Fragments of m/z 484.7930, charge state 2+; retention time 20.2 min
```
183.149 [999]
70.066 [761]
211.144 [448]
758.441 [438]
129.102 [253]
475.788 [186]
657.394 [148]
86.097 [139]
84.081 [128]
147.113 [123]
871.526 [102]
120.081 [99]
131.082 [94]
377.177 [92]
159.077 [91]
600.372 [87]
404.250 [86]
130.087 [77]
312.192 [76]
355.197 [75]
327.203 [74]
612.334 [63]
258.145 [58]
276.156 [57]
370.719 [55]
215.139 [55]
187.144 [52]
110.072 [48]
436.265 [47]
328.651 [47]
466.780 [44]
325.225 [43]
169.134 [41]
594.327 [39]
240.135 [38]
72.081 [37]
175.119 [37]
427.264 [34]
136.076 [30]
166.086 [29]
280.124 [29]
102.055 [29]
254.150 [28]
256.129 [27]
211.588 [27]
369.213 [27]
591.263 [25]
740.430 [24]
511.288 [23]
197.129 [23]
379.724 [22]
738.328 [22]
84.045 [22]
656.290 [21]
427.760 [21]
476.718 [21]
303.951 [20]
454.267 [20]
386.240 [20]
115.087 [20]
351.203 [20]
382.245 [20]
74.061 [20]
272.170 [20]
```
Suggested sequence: IPKEPKEK, 70%; PIKEPKEK, 25%
These differ by one swap of neighbours.
Precursor neutral mass: 967.571 Da
Peaks accounted for (best match):
147.113,y1
276.156,y2
404.250,y3
758.441,y6
379.724,y6++
211.144,b2
129.102,y1-H2O
130.087,y1-NH3
258.145,y2-H2O
386.240,y3-H2O
612.334,y5-H2O
740.430,y6-H2O
370.719,y6-H2O++
183.149,a2
475.788,precursor-H2O++
355.197,PKE internal
70.066,imm(P)
84.045,imm(E-H2O)
84.081,imm(K-NH3)
86.097,imm(L/I)
102.055,imm(E)

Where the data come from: The biological source of the sample is Mus musculus. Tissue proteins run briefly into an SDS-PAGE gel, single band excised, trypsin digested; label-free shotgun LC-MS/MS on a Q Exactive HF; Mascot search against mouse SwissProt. Enzyme: trypsin. Instrument: Q Exactive HF (fragmentation by HCD).